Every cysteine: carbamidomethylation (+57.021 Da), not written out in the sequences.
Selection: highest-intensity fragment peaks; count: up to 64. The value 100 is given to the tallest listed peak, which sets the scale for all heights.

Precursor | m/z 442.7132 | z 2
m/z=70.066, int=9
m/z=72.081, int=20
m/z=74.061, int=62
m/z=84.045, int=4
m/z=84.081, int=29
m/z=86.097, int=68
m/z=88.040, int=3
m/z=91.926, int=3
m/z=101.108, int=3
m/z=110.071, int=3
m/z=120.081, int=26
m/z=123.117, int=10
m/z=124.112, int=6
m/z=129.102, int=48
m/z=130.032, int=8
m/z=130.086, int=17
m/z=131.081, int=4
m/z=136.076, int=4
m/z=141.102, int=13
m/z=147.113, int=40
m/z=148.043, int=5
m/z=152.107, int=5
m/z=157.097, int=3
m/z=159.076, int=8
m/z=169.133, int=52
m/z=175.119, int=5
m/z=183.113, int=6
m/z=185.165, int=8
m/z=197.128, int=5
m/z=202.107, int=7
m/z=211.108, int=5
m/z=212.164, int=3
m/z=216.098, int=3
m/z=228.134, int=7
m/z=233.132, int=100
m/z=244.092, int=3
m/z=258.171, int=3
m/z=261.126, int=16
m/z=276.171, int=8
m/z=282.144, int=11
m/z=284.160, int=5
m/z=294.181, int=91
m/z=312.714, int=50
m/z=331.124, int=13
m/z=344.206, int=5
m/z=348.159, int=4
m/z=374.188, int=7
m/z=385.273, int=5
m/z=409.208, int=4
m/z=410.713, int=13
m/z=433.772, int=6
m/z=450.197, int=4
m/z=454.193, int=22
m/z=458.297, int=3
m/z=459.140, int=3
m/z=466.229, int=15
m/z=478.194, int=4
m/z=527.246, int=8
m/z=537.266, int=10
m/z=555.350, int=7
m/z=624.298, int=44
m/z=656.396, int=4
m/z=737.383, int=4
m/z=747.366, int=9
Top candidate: M[+15.9949]ISAGDFK
Reliability: 0.99
Modifications: oxidation on M1
Molecular formula: C38H61N9O13S
Precursor mass error: +1.0 ppm
Explained intensity: 60%
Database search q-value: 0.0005
Protein match: Elongation factor P (efp, A3DDQ3)
Organism: Acetivibrio thermocellus
Precursor neutral mass: 883.412 Da
Residues the ladder does not order: none
Interpreted peaks:
  147.113 y1
  294.181 y2
  409.208 y3
  466.229 y4
  537.266 y5
  624.298 y6
  737.383 y7
  261.126 b2
  348.159 b3
  129.102 y1-H2O
  130.086 y1-NH3
  276.171 y2-H2O
  197.128 b2-CH4SO
  284.160 b3-CH4SO
  527.246 b6-CH4SO
  233.132 a2
  410.713 p-CH4SO^2
  131.081 int. SA-CO
  159.076 int. SA
  216.098 int. SAG
  244.092 int. AGD
  331.124 int. SAGD
  84.081 immonium K-NH3
  86.097 immonium L/I
  88.040 immonium D
  101.108 immonium K
  120.081 immonium F

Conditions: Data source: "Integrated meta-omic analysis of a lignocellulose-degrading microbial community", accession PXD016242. Experimental condition: organism: SEM1b microbial consortium (Ruminiclostridium thermocellum, Coprothermobacter proteolyticus, Methanothermobacter thermautotrophicus and others); material: cells from culture; medium: spruce cellulose medium; time: 13 h. Proteolysis: trypsin. The instrument was Q Exactive, and the fragmentation method was HCD.